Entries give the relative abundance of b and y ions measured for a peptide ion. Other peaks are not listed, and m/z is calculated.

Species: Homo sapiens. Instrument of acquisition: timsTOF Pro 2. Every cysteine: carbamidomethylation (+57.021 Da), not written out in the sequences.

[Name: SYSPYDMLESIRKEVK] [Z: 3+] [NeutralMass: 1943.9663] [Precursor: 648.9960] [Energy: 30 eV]
#m/z | int | Annotation
338.135 | 1.00 | b3
772.504 | 0.93 | y6
847.943 | 0.87 | y14^2
755.900 | 0.81 | y12^2
804.427 | 0.81 | y13^2
251.103 | 0.73 | b2
1232.703 | 0.67 | y10
674.369 | 0.49 | y11^2
551.335 | 0.39 | y9^2
1101.663 | 0.37 | y9
494.793 | 0.36 | y8^2
1347.730 | 0.34 | y11
616.855 | 0.33 | y10^2
988.579 | 0.30 | y8
859.536 | 0.15 | y7
//

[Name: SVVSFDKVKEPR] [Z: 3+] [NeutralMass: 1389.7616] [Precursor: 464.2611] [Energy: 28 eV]
#m/z | int | Annotation
529.309 | 1.00 | y4
602.838 | 0.99 | y10^2
628.378 | 0.99 | y5
509.788 | 0.87 | y8^2
272.172 | 0.86 | y2
553.304 | 0.55 | y9^2
756.473 | 0.50 | y6
378.740 | 0.48 | y6^2
401.214 | 0.40 | y3
1018.568 | 0.30 | y8
1105.600 | 0.27 | y9
871.500 | 0.24 | y7
436.253 | 0.18 | y7^2
373.208 | 0.10 | b4
314.692 | 0.08 | y5^2
560.306 | 0.08 | b10^2
//

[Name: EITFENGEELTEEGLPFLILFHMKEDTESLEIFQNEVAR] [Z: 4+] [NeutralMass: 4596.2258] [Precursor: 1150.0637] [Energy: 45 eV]
#m/z | int | Annotation
620.293 | 1.00 | b5
243.134 | 0.97 | b2
863.437 | 0.82 | y7
432.222 | 0.78 | y7^2
716.369 | 0.63 | y6
734.336 | 0.60 | b6
488.764 | 0.58 | y8^2
491.250 | 0.56 | b4
1405.215 | 0.54 | y23^2
1690.300 | 0.49 | b29^2
1453.741 | 0.47 | y24^2
791.357 | 0.45 | b7
920.400 | 0.45 | b8
1088.521 | 0.44 | y18^2
890.423 | 0.37 | y15^2
344.182 | 0.36 | b3
1578.681 | 0.35 | b14
345.224 | 0.31 | y3
976.521 | 0.31 | y8
1049.442 | 0.31 | b9
1218.597 | 0.31 | y20^2
1667.837 | 0.31 | y28^2
1510.284 | 0.29 | y25^2
1105.564 | 0.28 | y9
1162.526 | 0.28 | b10
1535.770 | 0.26 | y13
1275.139 | 0.18 | y21^2
474.267 | 0.17 | y4
588.310 | 0.14 | y5
1305.680 | 0.14 | y11
1409.704 | 0.14 | b24^2
1538.794 | 0.14 | y26^2
1162.055 | 0.13 | y19^2
1218.648 | 0.13 | y10
//

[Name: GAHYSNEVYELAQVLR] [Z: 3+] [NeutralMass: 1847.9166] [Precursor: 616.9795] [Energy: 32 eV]
#m/z | int | Annotation
699.451 | 1.00 | y6
586.367 | 0.91 | y5
759.306 | 0.79 | b7
429.188 | 0.53 | b4
991.557 | 0.52 | y8
266.125 | 0.47 | b3
1021.437 | 0.45 | b9
858.374 | 0.40 | b8
828.494 | 0.27 | y7
387.271 | 0.26 | y3
516.220 | 0.23 | b5
630.263 | 0.23 | b6
515.330 | 0.21 | y4
511.222 | 0.20 | b9^2
1150.480 | 0.20 | b10
1090.625 | 0.19 | y9
575.744 | 0.18 | b10^2
1334.601 | 0.15 | b12
//

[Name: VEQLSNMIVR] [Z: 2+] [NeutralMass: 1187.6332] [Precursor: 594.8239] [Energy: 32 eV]
#m/z | int | Annotation
832.471 | 1.00 | y7
518.312 | 0.91 | y4
387.271 | 0.85 | y3
719.387 | 0.84 | y6
632.355 | 0.78 | y5
229.118 | 0.69 | b2
357.177 | 0.65 | b3
1089.572 | 0.60 | y9
274.187 | 0.40 | y2
960.530 | 0.37 | y8
//

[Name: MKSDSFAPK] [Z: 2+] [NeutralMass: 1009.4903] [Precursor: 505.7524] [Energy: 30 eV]
#m/z | int | Annotation
751.362 | 1.00 | y7
244.166 | 0.33 | y2
347.175 | 0.27 | b3
879.457 | 0.27 | y8
315.203 | 0.21 | y3
549.303 | 0.21 | y5
462.202 | 0.17 | b4
767.339 | 0.15 | b7
696.302 | 0.12 | b6
462.271 | 0.11 | y4
260.143 | 0.06 | b2
664.330 | 0.05 | y6
//

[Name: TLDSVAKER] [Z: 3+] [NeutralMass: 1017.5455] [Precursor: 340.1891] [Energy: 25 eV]
#m/z | int | Annotation
503.294 | 1.00 | y4
602.362 | 0.62 | y5
215.139 | 0.60 | b2
432.257 | 0.41 | y3
804.421 | 0.37 | y7
304.162 | 0.29 | y2
689.394 | 0.10 | y6
//